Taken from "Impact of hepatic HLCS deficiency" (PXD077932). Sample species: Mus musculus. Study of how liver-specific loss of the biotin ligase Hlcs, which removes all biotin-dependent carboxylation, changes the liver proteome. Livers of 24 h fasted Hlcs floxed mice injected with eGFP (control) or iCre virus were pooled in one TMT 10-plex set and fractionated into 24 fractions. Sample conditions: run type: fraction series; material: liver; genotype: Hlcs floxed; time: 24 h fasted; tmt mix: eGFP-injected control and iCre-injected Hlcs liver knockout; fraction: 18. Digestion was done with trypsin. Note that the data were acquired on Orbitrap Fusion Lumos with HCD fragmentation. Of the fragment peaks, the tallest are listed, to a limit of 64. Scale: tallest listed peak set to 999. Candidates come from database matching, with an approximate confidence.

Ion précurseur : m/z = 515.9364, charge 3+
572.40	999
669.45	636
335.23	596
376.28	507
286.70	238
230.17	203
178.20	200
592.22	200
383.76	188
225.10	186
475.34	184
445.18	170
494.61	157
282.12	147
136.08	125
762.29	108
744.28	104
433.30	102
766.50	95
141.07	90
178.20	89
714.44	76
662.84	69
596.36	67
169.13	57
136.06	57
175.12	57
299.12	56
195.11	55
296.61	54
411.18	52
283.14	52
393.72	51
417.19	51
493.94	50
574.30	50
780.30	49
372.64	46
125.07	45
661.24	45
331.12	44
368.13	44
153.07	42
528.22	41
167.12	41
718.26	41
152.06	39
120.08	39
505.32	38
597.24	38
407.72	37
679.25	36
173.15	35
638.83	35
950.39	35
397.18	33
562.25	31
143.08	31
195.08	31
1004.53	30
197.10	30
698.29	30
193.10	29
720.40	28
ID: SHGYM(+15.99)STPPPVK(+229.16), 99%
PTMs: oxidation on M5 and a TMT 6/10/11-plex tag on K12; Elemental formula: C66[13C]4H109N16[15N]O20S; Monoisotopic mass: 1544.7860 Da; Matched intensity: 72%; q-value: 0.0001; From protein: Protein FAM210A (Fam210a, Q8BGY7); Order not fixed by the main ion series: S1-H2
Interpreted peaks:
136.08 immonium Y
167.12 internal PP-CO
195.11 internal PP
197.10 a2
225.10 b2
230.17 cleaved tag
282.12 b3
286.70 y3^2
296.61 b5^2
331.12 b6-H2O^2
335.23 y4^2
368.13 internal GYM(+15.99)
376.28 y1
383.76 y5^2
417.19 a4
445.18 b4
475.34 y2
494.61 p-CH4SO^3
528.22 b5-CH4SO
572.40 y3
592.22 b5
661.24 b6-H2O
669.45 y4
679.25 b6
762.29 b7-H2O
766.50 y5
780.30 b7